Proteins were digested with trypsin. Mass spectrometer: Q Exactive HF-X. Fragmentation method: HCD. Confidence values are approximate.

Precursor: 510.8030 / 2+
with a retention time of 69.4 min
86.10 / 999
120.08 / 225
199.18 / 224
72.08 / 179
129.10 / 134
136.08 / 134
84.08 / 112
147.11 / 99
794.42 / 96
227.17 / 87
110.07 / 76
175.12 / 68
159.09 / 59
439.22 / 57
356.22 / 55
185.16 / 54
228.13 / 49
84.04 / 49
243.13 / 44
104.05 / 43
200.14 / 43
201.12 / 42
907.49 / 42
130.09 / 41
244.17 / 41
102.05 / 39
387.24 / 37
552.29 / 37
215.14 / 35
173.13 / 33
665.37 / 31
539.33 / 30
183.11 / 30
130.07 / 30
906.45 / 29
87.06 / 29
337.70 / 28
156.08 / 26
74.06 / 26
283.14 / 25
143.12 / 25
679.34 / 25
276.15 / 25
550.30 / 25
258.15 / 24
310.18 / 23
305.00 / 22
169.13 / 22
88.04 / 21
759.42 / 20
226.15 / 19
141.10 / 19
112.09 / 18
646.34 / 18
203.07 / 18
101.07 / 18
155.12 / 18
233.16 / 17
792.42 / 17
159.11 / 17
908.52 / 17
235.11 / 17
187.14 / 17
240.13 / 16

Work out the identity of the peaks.
84.04 = Imm-E-H2O, 84.08 = Imm-K-NH3, 86.10 = Imm-L/I, 102.05 = Imm-E, 129.10 = y_1-H2O+, 130.09 = y_1-NH3+, 136.08 = Imm-Y, 147.11 = y_1+, 199.18 = a_2+, 215.14 = int LE-CO, 227.17 = b_2+, 243.13 = int LE, 258.15 = y_2-H2O+, 276.15 = y_2+, 356.22 = b_3+, 439.22 = y_3+, 552.29 = y_4+, 794.42 = y_6+

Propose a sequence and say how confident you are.
LLEILYEK
Posterior probability: 0.99

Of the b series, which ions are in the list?
b2 and b3.